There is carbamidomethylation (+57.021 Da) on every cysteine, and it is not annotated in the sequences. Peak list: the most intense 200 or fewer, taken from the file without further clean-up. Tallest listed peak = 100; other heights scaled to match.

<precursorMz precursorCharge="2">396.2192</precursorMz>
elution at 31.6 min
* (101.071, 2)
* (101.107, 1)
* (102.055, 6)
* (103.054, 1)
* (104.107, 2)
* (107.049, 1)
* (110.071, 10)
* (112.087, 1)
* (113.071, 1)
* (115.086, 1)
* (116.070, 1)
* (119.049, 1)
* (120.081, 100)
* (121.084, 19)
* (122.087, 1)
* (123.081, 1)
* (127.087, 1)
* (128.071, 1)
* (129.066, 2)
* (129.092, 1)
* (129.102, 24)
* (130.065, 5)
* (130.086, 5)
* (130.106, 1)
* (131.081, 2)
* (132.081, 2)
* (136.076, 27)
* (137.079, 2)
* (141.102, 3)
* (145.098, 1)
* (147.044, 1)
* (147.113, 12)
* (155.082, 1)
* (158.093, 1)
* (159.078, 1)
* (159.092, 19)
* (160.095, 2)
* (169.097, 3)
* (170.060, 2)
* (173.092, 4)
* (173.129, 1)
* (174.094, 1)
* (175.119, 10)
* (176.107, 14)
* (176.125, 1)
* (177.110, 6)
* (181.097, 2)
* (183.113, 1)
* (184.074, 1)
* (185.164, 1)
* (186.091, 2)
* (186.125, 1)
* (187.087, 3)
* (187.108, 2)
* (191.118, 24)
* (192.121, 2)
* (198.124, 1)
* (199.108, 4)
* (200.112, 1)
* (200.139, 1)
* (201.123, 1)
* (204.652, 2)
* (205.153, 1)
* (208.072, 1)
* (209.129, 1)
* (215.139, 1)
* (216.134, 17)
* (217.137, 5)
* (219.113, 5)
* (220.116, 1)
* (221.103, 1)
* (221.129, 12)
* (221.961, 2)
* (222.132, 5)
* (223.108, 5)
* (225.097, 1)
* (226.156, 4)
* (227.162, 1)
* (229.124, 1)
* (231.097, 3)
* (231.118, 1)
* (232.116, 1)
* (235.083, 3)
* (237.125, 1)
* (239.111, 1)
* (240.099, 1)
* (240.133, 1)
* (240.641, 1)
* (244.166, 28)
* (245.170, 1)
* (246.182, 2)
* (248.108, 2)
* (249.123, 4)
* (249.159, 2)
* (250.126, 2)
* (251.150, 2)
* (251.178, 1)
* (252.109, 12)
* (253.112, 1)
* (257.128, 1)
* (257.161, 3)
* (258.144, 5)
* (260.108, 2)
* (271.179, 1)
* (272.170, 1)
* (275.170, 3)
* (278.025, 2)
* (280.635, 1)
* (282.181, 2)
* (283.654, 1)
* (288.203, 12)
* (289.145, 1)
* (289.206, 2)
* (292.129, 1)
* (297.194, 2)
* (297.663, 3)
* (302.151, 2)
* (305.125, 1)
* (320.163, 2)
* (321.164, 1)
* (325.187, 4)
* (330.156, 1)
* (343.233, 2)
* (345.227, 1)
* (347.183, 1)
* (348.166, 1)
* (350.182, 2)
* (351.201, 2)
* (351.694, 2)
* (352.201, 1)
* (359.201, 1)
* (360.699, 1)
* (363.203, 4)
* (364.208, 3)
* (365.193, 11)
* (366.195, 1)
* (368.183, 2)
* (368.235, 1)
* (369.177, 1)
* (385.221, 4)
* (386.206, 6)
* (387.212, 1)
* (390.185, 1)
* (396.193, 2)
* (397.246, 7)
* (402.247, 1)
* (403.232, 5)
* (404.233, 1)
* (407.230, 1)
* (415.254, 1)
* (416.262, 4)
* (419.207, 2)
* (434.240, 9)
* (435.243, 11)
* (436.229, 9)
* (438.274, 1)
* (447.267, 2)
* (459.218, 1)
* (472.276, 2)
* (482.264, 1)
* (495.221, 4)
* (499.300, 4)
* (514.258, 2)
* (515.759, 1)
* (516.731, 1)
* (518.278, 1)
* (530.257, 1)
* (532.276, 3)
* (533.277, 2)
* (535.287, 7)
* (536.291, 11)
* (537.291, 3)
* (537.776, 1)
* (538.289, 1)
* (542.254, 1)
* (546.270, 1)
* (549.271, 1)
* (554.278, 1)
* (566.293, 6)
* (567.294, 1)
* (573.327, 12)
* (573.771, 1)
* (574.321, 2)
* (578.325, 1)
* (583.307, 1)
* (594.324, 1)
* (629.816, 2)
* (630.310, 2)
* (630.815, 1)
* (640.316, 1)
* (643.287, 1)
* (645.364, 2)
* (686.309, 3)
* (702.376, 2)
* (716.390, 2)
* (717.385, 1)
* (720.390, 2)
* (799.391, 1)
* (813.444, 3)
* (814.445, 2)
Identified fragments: 147.113 y1, 244.166 y2, 343.233 y3, 472.276 y4, 573.327 y5, 720.390 y6, 360.699 y6^2+, 219.113 b2, 320.163 b3, 129.102 y1-H2O, 130.086 y1-NH3, 226.156 y2-H2O, 702.376 y6-H2O, 351.694 y6-H2O^2+, 302.151 b3-H2O, 530.257 b5-H2O, 191.118 a2, 101.107 Imm-K, 102.055 Imm-E, 120.081 Imm-F, 121.084 Imm-F iso1, 122.087 Imm-F iso2, 130.106 y1-H2O iso1, 192.121 a2 iso1, 220.116 b2 iso1, 245.170 y2 iso1
Peptide candidates:
#1 AFTEVPK [0.99]
Share of listed intensity explained: 35%
Source protein: V-set and transmembrane domain-containing protein 2B (VSTM2B, A6NLU5)
Measured neutral mass: 790.424 Da
Peptide ends: one end was not made by the enzyme

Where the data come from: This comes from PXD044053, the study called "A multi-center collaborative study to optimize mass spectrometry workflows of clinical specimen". The sample was obtained from Homo sapiens. The peptides come from proteins digested with trypsin. Fragmentation method: HCD.